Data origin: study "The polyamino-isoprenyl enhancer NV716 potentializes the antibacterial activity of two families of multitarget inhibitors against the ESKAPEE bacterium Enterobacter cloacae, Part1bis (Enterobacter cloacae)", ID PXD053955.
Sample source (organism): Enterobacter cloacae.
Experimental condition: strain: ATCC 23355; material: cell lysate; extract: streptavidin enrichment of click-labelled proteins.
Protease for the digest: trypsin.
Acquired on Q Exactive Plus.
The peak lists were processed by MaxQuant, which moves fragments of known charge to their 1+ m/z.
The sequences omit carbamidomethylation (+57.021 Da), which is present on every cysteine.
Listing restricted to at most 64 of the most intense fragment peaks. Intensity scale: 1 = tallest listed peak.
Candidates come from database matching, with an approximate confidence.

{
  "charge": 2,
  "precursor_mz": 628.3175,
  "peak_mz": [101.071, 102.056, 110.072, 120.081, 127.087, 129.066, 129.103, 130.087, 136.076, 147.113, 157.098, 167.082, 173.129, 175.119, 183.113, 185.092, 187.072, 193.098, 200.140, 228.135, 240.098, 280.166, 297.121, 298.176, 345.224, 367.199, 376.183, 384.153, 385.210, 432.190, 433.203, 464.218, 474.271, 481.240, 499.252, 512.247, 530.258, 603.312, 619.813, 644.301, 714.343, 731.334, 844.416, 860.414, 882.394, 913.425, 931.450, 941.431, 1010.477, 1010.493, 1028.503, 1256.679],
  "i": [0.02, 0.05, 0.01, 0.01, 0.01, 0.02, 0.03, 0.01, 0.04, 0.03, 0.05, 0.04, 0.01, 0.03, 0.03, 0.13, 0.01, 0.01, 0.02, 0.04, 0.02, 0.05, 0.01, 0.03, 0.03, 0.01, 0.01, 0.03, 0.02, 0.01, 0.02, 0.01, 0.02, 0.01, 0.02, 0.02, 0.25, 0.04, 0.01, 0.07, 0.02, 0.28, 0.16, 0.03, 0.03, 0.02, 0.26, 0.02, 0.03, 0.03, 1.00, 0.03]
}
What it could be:
* AGVPSISNPGGGDK	0.99
Modifications: none | Formula: C52H86N16O20 | Theoretical neutral mass: 1254.6204 Da | Precursor mass error: +0.0 ppm | Bonds covered: 10 of 13 | Measured neutral mass: 1254.620 Da | Residues whose order the peaks leave open: A1-G2, G11-D13
Peaks accounted for:
a2 101.071
b2 129.066
y1-H2O 129.103
y1-NH3 130.087
y1 147.113
internal GV 157.098
internal PS-H2O 167.082
internal PS 185.092
a3 200.140
b3 228.135
internal PSI-H2O 280.166
internal PSI 298.176
y4 376.183
internal PGGGD 384.153
internal PSIS 385.210
y5 433.203
internal PSISN 499.252
y6-H2O 512.247
y6 530.258
y7 644.301
y8 731.334
y9 844.416
y10 931.450
y11-H2O 1010.493
y11 1028.503